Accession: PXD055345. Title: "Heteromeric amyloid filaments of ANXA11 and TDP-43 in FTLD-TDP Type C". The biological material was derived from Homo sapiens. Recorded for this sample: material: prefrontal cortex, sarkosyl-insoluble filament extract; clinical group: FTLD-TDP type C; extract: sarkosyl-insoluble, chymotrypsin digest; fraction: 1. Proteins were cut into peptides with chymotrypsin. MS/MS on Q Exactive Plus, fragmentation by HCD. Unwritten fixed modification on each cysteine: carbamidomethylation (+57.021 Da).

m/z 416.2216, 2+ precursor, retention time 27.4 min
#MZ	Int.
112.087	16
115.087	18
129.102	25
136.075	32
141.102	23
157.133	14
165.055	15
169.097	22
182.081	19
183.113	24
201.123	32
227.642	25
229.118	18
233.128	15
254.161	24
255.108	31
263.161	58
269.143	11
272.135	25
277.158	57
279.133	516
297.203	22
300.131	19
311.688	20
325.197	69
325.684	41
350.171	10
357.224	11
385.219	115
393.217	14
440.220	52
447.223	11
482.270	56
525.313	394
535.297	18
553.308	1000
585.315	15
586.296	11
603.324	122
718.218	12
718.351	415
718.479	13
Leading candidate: IDRPAPY, probability 0.99
Modifications: none
Explained intensity: 89%
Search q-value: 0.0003
Source protein: Band 4.1-like protein 3 (EPB41L3, Q9Y2J2)
Location: 423-429
Taxon: Homo sapiens
Residues the ladder does not order: none
Ions assigned: R-NH3 immonium at 112.087, Y immonium at 136.075, PA-CO internal at 141.102, PA internal at 169.097, y1 at 182.081, a2 at 201.123, b2 at 229.118, b4-NH3²⁺ at 233.128, RP internal at 254.161, DR internal at 272.135, b5²⁺ at 277.158, y2 at 279.133, RPA internal at 325.197, b6²⁺ at 325.684, y3 at 350.171, a3 at 357.224, b3 at 385.219, y4 at 447.223, b4 at 482.270, a5 at 525.313, b5-H2O at 535.297, b5 at 553.308, y5-NH3 at 586.296, y5 at 603.324, y6 at 718.351